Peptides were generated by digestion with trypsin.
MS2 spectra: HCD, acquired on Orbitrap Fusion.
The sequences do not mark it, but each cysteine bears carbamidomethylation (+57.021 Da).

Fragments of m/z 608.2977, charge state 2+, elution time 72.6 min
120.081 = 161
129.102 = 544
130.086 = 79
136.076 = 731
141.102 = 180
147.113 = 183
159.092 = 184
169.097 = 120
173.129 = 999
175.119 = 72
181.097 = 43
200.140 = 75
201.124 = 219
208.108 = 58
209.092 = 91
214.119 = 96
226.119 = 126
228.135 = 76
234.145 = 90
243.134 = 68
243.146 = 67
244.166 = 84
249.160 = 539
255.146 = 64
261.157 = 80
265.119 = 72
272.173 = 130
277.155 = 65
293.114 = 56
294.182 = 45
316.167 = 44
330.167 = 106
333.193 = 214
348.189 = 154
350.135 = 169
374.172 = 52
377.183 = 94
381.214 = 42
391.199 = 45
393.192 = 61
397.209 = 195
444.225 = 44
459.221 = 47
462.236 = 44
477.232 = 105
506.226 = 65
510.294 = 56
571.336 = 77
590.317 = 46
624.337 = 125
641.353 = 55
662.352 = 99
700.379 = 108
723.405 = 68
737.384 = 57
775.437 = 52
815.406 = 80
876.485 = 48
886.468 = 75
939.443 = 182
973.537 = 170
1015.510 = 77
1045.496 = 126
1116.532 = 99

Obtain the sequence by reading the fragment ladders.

The precursor is at m/z 608.2977, its charge is 2+, and its neutral mass is 1214.581 Da.

y ions, from the C-terminus, starting at water plus a proton (19.018):
y1 147.113: +128.095 = K
y2 261.157: +114.044 = N
y3 348.189: +87.032 = S
y4 477.232: +129.043 = E
y5 590.317: +113.085 = L/I
y6 737.384: +147.067 = F
y8 939.443: +202.059 = a mass that would fit A + M, or D + S
Remainder from the last y ion to MH+: 276.15 = a mass that would fit L/I + Y

Putting the steps together: {276.15}{202.059}FLESNK. This is not a full sequence. L is written for L/I.

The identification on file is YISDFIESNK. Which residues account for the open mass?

Gap 276.15 -> YI (276.147)
Gap 202.059 -> SD (202.059)
The whole peptide comes to 1214.582 Da, against 1214.581 measured.

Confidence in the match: near certain, 99%
Fragment annotation: immonium Y = 136.076, y1-H2O = 129.102, a2 = 249.160, y1 = 147.113, y8 = 939.443, int. SDF = 350.135, immonium F = 120.081, y3 = 348.189, y4 = 477.232, y2 = 261.157, y1-NH3 = 130.086, y2-H2O = 243.146, b2 = 277.155, y6 = 737.384, y4-H2O = 459.221, y5 = 590.317
Likely also present: SIEYVNIYSK (2+, m/z 608.32): b2 = 201.124, y2 = 234.145, b3 = 330.167, y3 = 397.209, y4 = 510.294, y5 = 624.337, y6 = 723.405, y7 = 886.468, y8 = 1015.510